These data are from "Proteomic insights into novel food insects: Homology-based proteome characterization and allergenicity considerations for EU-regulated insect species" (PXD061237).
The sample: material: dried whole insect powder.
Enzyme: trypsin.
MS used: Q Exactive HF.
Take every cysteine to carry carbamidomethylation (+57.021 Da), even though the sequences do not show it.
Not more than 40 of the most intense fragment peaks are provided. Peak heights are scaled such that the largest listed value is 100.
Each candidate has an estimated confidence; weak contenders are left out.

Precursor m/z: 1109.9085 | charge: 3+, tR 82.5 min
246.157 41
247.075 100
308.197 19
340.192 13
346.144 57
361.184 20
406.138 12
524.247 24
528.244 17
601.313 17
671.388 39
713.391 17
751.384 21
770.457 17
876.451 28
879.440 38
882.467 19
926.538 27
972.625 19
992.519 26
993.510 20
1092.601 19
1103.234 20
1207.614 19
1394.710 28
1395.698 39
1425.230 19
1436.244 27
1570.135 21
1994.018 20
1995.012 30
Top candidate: DMVLPPLYEIYPELFITSDVIQQVYDAR (0.90)
Modifications: none | Calculated monoisotopic mass: 3326.6785 Da | Share of listed intensity explained: 47% | Cleavages seen: 8 of 27 | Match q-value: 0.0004 | From protein: Hexamerin-like protein 4 (E0WBM9) | Residues: 151-178 | Neutral mass: 3326.704 Da | Order not fixed by the main ion series: D1-M2, L4-Y11, P12-V20, Q22-V24, A27-R28
Identified fragments: 246.157 -> y2, 247.075 -> b2, 308.197 -> int. LPP, 346.144 -> b3, 361.184 -> y3, 524.247 -> y4, 713.391 -> int. PPLYEI, 879.440 -> y7, 992.519 -> y8, 1994.018 -> y17, 1995.012 -> y17+i